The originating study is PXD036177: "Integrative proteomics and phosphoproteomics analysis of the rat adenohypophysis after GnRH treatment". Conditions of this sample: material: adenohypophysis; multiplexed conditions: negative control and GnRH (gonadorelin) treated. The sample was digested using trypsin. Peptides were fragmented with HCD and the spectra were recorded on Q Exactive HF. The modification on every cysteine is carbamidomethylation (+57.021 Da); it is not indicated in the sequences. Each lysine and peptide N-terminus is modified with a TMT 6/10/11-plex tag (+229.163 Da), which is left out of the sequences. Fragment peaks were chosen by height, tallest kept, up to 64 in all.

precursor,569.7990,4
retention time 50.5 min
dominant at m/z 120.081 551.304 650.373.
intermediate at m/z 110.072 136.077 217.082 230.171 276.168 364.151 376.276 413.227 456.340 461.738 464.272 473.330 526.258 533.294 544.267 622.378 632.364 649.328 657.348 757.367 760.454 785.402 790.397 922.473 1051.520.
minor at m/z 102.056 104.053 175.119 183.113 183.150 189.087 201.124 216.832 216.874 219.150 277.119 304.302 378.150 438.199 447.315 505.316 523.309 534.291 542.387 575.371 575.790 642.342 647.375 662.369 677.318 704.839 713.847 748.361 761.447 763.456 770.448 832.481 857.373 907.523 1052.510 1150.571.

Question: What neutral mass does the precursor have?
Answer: 2275.167 Da, from (m/z − 1.00728) × 4.

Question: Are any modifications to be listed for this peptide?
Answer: Nope.

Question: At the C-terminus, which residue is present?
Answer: Arginine [R].

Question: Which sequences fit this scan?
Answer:
- SFSVISEFVEHQIMHTR 0.99

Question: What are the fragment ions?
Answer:
* 175.119 = y1
* 276.168 = y2
* 413.227 = y3
* 544.267 = y4
* 657.348 = y5
* 785.402 = y6
* 922.473 = y7
* 461.738 = y7^2
* 1051.520 = y8
* 526.258 = y8^2
* 1150.571 = y9
* 575.790 = y9^2
* 649.328 = y10^2
* 713.847 = y11^2
* 757.367 = y12^2
* 464.272 = b2
* 551.304 = b3
* 650.373 = b4
* 763.456 = b5
* 704.839 = y11-H2O^2
* 748.361 = y12-H2O^2
* 533.294 = b3-H2O
* 632.364 = b4-H2O
* 832.481 = b6-H2O
* 523.309 = a3
* 622.378 = a4
* 183.113 = internal IS-H2O
* 189.087 = internal SE-CO
* 201.124 = internal IS
* 217.082 = internal SE
* 277.119 = internal EF
* 364.151 = internal SEF
* 102.056 = imm E
* 104.053 = imm M
* 110.072 = imm H
* 120.081 = imm F
* 230.171 = whole tag

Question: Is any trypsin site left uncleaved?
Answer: The peptide contains none.

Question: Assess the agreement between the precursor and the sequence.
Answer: Theoretical m/z 569.7978; mass error +2.0 ppm.

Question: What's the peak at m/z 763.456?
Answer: m/z 763.456 is identified as b5, representing the first 5 residues (SFSVI), charge 1+.

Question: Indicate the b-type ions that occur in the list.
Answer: b2, b3, b4 and b5.